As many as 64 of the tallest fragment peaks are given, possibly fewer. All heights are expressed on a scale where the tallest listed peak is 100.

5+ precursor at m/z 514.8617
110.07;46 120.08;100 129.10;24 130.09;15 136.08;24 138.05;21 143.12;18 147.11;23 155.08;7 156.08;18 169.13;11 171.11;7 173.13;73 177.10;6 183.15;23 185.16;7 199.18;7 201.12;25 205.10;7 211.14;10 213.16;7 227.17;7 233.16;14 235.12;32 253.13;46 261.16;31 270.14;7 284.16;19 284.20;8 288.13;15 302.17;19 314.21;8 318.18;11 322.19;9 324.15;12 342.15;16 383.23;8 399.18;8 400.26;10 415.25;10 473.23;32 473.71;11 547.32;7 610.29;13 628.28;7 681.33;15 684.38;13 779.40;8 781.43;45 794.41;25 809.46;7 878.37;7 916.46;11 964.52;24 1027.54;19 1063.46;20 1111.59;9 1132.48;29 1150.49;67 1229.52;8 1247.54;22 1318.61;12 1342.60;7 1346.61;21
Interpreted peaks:
ion	m/z
y(1)	147.11
y(2)	261.16
y(4)	473.23
y(5)	610.29
y(6)	681.33
y(7)	794.41
y(9)	964.52
y(10)	1111.59
b(2)	205.10
b(3)	342.15
b(4)	399.18
b(10)	1063.46
b(11)	1150.49
b(12)	1247.54
b(13)	1346.61
y(1)-H2O	129.10
y(1)-NH3	130.09
b(3)-H2O	324.15
b(11)-H2O	1132.48
b(12)-H2O	1229.52
a(2)	177.10
a(13)	1318.61
internal GI-CO	143.12
internal GP	155.08
internal GI	171.11
internal TV-CO	173.13
internal VL-CO	185.16
internal IL-CO	199.18
internal TV	201.12
internal VL	213.16
internal IL	227.17
internal HP	235.12
internal SPV	284.16
internal GIL	284.20
internal LFG	318.18
internal LAH	322.19
H immonium	110.07
F immonium	120.08
What it could be:
1) GFHGPTVDHDSPVLFGILAHPDNK (prob. 0.99)
Chemical formula: C117H172N32O34 | Explained intensity: 68% | Backbone bonds with an ion: 15 of 23 | Order not shown by the fragments: G1-F2, P5-D10, G16-I17, P21-D22

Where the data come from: The study covers Spodoptera frugiperda and Trichoplusia ni. The protein sample was treated with trypsin for digestion. These are deconvoluted peaks, so an ion of higher charge, the precursor included, can appear at its 1+ m/z.